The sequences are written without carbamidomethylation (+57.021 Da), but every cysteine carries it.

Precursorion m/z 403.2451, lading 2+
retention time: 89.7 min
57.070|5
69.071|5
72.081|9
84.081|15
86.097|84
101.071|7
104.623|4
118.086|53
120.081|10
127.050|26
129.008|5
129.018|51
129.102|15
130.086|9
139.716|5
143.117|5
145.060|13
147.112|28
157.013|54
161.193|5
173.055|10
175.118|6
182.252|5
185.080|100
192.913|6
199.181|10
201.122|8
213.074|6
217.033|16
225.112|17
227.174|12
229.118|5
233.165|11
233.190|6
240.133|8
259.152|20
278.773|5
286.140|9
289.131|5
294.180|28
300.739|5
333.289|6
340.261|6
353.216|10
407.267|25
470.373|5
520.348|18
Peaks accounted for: 86.097: immonium L/I, 147.112: y1, 294.180: y2, 407.267: y3, 520.348: y4, 84.081: immonium K-NH3, 129.102: y1-H2O, 145.060: a2, 173.055: b2, 120.081: immonium F, 130.086: y1-NH3, 286.140: b3, 340.261: int LIL
What it could be: {"GDLILFK": 0.99}
Modified residues: none
Backbone bonds with an ion: 5 of 6
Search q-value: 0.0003
From protein: UDP-N-acetylmuramoyl-tripeptide--D-alanyl-D-alanine ligase (murF, A0ABM5M5L4)
Taxon: Bacillus atrophaeus
Observed mass: 804.476 Da
Order not fixed by the main ion series: G1-D2

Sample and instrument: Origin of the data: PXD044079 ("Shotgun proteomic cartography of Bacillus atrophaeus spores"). Sampled organism(s): Bacillus atrophaeus ATCC 9372. Recorded for this sample: strain: ATCC 9372; material: spores; extract: SDS-PAGE single band, trypsin digest. Protein digestion was performed with trypsin. Tandem mass spectra were obtained on Q Exactive HF.